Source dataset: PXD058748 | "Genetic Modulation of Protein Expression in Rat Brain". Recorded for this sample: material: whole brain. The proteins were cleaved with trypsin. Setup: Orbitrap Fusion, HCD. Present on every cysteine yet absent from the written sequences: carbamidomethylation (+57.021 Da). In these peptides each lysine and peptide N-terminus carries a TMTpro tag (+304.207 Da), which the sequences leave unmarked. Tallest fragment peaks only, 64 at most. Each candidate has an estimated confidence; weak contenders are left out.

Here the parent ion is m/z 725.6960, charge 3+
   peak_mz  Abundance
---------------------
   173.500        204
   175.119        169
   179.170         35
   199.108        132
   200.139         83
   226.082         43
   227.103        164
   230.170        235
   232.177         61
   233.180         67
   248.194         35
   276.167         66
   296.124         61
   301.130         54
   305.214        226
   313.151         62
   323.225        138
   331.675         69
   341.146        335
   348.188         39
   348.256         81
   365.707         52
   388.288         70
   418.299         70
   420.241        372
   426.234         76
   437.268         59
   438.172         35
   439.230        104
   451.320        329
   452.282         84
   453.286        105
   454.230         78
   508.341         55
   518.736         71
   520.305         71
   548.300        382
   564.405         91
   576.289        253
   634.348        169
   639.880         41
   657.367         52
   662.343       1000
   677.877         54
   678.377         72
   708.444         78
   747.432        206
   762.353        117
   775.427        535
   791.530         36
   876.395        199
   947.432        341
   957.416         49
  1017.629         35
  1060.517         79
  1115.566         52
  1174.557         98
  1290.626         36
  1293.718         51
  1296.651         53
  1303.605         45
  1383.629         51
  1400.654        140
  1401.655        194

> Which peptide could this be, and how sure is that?
- DQNLPENIANGEHYTR 0.99

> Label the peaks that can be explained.
y1 = 175.119, PE-CO internal = 199.108, PE internal = 227.103, y2 = 276.167, HY internal = 301.130, tag ion = 305.214, PEN internal = 341.146, b1 = 420.241, NGEH internal = 438.172, y3 = 439.230, NLPE internal = 454.230, a2 = 520.305, b2 = 548.300, y4 = 576.289, a3 = 634.348, b3 = 662.343, a4 = 747.432, y6 = 762.353, b4 = 775.427, y7 = 876.395, y8 = 947.432, y9 = 1060.517, b7 = 1115.566, y10 = 1174.557, y11 = 1303.605, y12-NH3 = 1383.629, y12 = 1400.654, y12 M+1 = 1401.655

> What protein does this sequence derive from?
Solute carrier family 22 member 23 (Slc22a23, Q9QZG1), residues 626 to 641 (shared; other genes: 1).

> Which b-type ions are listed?
b1, b2, b3, b4 and b7.

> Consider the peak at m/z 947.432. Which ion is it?
That's y8 at m/z 947.432, in other words the last 8 residues (ANGEHYTR), charge 1+.